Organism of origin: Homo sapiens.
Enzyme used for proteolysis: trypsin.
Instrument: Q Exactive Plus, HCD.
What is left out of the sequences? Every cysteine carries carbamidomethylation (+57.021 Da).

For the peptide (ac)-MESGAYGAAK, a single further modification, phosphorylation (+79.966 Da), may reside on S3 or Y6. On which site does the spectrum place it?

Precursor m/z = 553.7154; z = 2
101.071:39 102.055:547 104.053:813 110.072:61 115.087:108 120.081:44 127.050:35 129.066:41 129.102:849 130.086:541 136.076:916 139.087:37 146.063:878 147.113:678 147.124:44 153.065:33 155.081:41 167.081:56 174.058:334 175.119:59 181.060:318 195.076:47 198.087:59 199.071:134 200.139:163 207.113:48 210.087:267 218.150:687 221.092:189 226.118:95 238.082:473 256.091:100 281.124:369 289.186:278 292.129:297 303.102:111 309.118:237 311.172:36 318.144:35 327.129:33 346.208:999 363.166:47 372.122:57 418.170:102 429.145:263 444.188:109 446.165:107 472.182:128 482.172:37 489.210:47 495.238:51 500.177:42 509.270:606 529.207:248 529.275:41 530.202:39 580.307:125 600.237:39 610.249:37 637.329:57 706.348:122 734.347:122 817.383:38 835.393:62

The answer is S3, corresponding to (ac)-MES(ph)GAYGAAK. Supporting ion data: y5+ at 509.270, y6+ at 580.307 and y7+ at 637.329. Fit: S3, not Y6.

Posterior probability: 99%
Labelled peaks: 101.07 = int GA-CO, 102.06 = immonium E, 104.05 = immonium M, 129.07 = int GA, 129.10 = y1-H2O+, 130.09 = y1-NH3+, 136.08 = immonium Y, 146.06 = a1+, 147.11 = y1+, 174.06 = b1+, 200.14 = y2-H2O+, 218.15 = y2+, 221.09 = int YG, 289.19 = y3+, 292.13 = int GAY, 303.10 = b2+, 346.21 = y4+, 363.17 = int AYGA, 372.12 = b3-H3PO4+, 429.15 = b4-H3PO4+, 500.18 = b5-H3PO4+, 509.27 = y5+, 580.31 = y6+, 637.33 = y7+, 706.35 = y8-H3PO4+, 835.39 = y9-H3PO4+